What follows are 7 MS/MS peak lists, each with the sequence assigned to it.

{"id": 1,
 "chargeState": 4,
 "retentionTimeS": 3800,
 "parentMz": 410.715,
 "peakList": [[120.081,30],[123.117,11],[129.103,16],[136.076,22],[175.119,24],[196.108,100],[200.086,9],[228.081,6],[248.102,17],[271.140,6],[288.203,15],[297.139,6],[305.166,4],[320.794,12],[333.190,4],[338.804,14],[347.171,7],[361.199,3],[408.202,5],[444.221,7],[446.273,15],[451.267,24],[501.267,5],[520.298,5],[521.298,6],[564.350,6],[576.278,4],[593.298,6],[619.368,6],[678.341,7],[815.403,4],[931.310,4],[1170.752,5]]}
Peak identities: 175.119 (y1), 288.203 (y2), 451.267 (y3), 564.350 (y4), 129.103 (b2 2+), 120.081 (imm F), 136.076 (imm Y)
Proposed sequence: KKNDFEQGELYLR, very likely, 90%
Species: Homo sapiens
Order not fixed by the main ion series: N3-E9

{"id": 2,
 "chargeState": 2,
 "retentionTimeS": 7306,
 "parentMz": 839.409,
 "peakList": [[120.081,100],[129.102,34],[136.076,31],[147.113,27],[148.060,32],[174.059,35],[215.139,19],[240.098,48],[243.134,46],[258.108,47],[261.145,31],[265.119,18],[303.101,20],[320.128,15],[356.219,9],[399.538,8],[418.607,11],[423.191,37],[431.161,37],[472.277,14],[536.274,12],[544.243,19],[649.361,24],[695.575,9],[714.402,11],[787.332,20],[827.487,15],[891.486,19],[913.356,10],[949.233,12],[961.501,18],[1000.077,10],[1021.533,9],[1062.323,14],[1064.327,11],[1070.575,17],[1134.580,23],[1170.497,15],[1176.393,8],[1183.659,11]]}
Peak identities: 147.113 (y1), 423.191 (y3), 536.274 (y4), 649.361 (y5), 891.486 (y7), 1134.580 (y9), 174.059 (b1), 303.101 (b2), 431.161 (b3), 544.243 (b4), 787.332 (b6), 129.102 (y1-H2O), 472.277 (y4-CH4SO), 714.402 (y6-CH4SO), 827.487 (y7-CH4SO), 1070.575 (y9-CH4SO), 1183.659 (y10-CH4SO), 356.219 (LEL internal)
Proposed sequence: [+42.0106]-MEQLNELELLM[+15.9949]EK, near certain, 99%
Species: Homo sapiens
Order not fixed by the main ion series: N5-E6, L7-E8, M11-E12

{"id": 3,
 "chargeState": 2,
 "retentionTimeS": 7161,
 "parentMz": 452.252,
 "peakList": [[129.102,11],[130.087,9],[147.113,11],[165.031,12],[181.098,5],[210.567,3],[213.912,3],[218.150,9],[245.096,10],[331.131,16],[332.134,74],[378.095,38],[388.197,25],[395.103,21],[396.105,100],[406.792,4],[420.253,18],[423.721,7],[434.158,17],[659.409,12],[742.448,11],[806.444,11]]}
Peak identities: 147.113 (y1), 659.409 (y6), 245.096 (b2), 332.134 (b3), 129.102 (y1-H2O), 130.087 (y1-NH3)
Proposed sequence: [+42.0106]-MASVLNVK, very likely, 90%
Species: Homo sapiens
Order not fixed by the main ion series: M1-A2, V4-V7

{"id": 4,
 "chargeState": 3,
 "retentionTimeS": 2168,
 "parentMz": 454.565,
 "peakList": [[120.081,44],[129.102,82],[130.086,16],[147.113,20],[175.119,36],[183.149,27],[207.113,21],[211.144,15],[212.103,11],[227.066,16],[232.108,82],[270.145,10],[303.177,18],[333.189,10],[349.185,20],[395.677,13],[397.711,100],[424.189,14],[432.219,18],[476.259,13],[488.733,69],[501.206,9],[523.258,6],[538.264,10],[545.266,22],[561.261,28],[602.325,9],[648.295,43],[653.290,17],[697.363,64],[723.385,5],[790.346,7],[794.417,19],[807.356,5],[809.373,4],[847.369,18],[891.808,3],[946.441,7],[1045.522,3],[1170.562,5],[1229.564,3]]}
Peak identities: 175.119 (y1), 303.177 (y2), 790.346 (b7), 847.369 (b8), 946.441 (b9), 1170.562 (b11-NH3), 120.081 (imm F)
Proposed sequence: FQNGDIDGVLQR, very likely, 90%
Species: Homo sapiens
Order not fixed by the main ion series: F1-D7

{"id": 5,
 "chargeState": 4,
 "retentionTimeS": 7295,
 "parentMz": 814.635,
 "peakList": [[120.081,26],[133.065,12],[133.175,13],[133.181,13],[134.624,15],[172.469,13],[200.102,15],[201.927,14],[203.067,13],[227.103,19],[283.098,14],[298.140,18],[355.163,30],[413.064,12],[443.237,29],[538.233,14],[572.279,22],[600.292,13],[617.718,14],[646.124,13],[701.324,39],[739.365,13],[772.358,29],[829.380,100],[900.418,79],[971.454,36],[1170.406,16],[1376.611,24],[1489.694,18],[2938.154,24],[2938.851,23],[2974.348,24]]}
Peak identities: 443.237 (y5), 572.279 (y6), 701.324 (y7), 772.358 (y8), 829.380 (y9), 900.418 (y10), 971.454 (y11), 203.067 (b2), 1376.611 (b12), 1489.694 (b13), 298.140 (b3-H2O), 355.163 (b4-H2O), 200.102 (AQ internal), 227.103 (PE internal), 120.081 (imm F)
Proposed sequence: DSLGDFIEHYAQLGPSSPEQLAAGAEEGGGPR, very likely, 90%
Species: Homo sapiens
Order not fixed by the main ion series: D1-S2, L3-Q12, G14-L21, G28-R32

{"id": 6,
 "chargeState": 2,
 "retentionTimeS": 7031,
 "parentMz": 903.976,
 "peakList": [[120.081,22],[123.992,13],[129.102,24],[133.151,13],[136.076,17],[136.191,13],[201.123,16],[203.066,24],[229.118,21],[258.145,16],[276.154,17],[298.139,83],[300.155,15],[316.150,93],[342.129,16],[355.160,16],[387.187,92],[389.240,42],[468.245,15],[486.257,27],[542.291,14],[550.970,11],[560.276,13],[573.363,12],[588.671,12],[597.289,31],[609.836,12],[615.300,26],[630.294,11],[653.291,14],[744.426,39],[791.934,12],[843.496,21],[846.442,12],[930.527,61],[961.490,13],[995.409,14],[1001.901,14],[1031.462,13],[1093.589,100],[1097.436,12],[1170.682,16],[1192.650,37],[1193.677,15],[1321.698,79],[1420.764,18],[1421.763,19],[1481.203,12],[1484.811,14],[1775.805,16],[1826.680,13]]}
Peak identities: 276.154 (y2), 389.240 (y3), 744.426 (y6), 843.496 (y7), 930.527 (y8), 1093.589 (y9), 1192.650 (y10), 1321.698 (y11), 1420.764 (y12), 203.066 (b2), 316.150 (b3), 387.187 (b4), 486.257 (b5), 615.300 (b6), 129.102 (y1-H2O), 258.145 (y2-H2O), 298.139 (b3-H2O), 468.245 (b5-H2O), 597.289 (b6-H2O), 201.123 (SI internal), 229.118 (VE internal), 300.155 (AVE internal), 136.076 (imm Y), 1421.763 (y12 isotope)
Proposed sequence: DSIAVEVYSVQNILEK, near certain, 99%
Species: Homo sapiens
Order not fixed by the main ion series: D1-S2, Q11-I13, E15-K16

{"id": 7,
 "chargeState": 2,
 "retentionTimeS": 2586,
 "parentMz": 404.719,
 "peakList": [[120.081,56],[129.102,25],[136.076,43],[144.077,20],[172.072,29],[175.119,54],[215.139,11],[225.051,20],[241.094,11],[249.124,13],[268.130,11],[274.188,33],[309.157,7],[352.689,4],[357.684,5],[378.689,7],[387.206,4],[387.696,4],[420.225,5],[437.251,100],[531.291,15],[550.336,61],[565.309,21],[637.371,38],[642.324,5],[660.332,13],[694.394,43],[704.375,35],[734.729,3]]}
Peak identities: 175.119 (y1), 274.188 (y2), 437.251 (y3), 550.336 (y4), 637.371 (y5), 694.394 (y6), 172.072 (b2), 420.225 (y3-NH3), 241.094 (b3-H2O), 144.077 (a2), 136.076 (imm Y)
Proposed sequence: NGSLYVR, near certain, 99%
Species: Homo sapiens
Order not fixed by the main ion series: none

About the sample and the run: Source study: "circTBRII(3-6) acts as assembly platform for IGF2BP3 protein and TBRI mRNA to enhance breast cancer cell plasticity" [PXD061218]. The biological source of the sample is Homo sapiens. Conditions of this sample: strain: MDA-MB-231; material: cell lysate; extract: RNA pull-down with biotinylated antisense probe, on-bead tryptic digest. Proteolysis: trypsin. Instrument used: Orbitrap Exploris 480. Fragmentation used: HCD.